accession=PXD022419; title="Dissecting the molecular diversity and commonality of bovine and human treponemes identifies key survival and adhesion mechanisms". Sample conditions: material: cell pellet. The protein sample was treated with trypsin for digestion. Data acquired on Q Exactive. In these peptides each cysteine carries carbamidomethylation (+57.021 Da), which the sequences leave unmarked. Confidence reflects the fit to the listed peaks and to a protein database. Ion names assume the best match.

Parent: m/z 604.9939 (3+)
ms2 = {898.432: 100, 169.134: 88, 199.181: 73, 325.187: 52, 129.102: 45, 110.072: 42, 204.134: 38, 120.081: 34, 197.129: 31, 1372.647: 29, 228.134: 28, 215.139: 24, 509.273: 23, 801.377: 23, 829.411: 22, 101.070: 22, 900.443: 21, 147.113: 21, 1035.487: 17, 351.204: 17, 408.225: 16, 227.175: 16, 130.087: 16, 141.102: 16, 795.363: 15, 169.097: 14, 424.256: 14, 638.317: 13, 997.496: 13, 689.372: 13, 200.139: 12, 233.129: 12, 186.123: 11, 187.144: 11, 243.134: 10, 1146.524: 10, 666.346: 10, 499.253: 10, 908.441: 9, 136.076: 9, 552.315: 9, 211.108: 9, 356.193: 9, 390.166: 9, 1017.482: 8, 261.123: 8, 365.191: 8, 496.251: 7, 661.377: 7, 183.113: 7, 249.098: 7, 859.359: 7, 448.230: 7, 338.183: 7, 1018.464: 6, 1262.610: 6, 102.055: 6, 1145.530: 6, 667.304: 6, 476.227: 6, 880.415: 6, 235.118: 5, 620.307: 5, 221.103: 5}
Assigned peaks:
- y1, 147.11
- y2, 204.13
- y3, 351.20
- y4, 408.23
- y5, 509.27
- y6, 638.32
- y7, 801.38
- y8, 898.43
- y9, 1035.49
- y11, 1262.61
- b2, 227.18
- y1-H2O, 129.10
- y1-NH3, 130.09
- y2-H2O, 186.12
- y6-H2O, 620.31
- y8-H2O, 880.42
- y9-H2O, 1017.48
- y9-NH3, 1018.46
- y10-H2O, 1145.53
- y10-NH3, 1146.52
- a2, 199.18
- PV-CO internal, 169.13
- PV internal, 197.13
- VQ-CO internal, 200.14
- VQ internal, 228.13
- PY-CO internal, 233.13
- HP internal, 235.12
- PY internal, 261.12
- PVQ internal, 325.19
- QVQ internal, 356.19
- VQH internal, 365.19
- PYE internal, 390.17
- PVQV internal, 424.26
- PVQVQ internal, 552.32
- PVQVQH internal, 689.37
- Imm-Q, 101.07
- Imm-E, 102.06
- Imm-H, 110.07
- Imm-F, 120.08
- Imm-Y, 136.08
Ranked matches:
1) ILPVQVQHPYETGFGK (confident)
Formula: C85H129N21O23 | Mass error: +1.6 ppm | Bonds covered: 11 of 15 | Source protein: Phenylalanine--tRNA ligase beta subunit (pheT, A0A0B7GSH2) | Residues: 295-310 | Order not shown by the fragments: P3-Q5, V6-Q7